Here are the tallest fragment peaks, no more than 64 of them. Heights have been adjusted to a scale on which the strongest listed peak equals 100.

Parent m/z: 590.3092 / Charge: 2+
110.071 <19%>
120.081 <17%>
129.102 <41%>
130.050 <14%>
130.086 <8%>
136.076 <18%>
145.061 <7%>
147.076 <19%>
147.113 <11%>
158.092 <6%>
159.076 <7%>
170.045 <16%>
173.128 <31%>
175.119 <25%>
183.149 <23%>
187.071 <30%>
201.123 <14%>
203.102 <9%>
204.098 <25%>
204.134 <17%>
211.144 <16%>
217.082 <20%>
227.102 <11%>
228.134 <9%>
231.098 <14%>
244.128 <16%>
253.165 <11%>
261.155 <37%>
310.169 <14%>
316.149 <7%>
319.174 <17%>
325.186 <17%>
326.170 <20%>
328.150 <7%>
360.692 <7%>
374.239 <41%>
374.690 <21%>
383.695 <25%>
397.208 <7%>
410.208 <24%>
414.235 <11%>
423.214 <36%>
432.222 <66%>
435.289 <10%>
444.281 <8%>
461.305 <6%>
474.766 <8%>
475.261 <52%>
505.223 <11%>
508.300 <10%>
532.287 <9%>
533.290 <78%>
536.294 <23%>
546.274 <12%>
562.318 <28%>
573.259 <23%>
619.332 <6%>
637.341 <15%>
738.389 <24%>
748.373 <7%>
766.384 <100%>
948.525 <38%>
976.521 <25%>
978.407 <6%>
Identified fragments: imm H at 110.071, y2-NH3 at 187.071, y2 at 204.098, b5-H2O++ at 310.169, b5++ at 319.174, internal PLN at 325.186, internal TEP at 328.150, b6-H2O++ at 374.690, b6++ at 383.695, y4-NH3 at 397.208, y4 at 414.235, b3 at 423.214, b7++ at 432.222, a4 at 508.300, b4 at 536.294, b5-H2O at 619.332, b5 at 637.341, a6 at 738.389, b6-H2O at 748.373, b6 at 766.384, a8 at 948.525, b8 at 976.521
Possible sequences:
1. REHLTEPLNA - secure
Molecular formula: C50H82N16O17
Monoisotopic mass: 1178.6044 Da
Mass error: -0.5 ppm
Protein match: CKLF like MARVEL transmembrane domain containing 6 (CMTM6, F1N680)
Location: 173-182
Order not shown by the fragments: R1-H3, N9-A10

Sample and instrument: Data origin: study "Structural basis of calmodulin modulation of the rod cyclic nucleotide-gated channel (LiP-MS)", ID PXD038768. Material from Bos taurus was analysed. The sample: material: rod outer segment membranes. Digest: trypsin. Peptides were fragmented with HCD and the spectra were recorded on Orbitrap Exploris 480.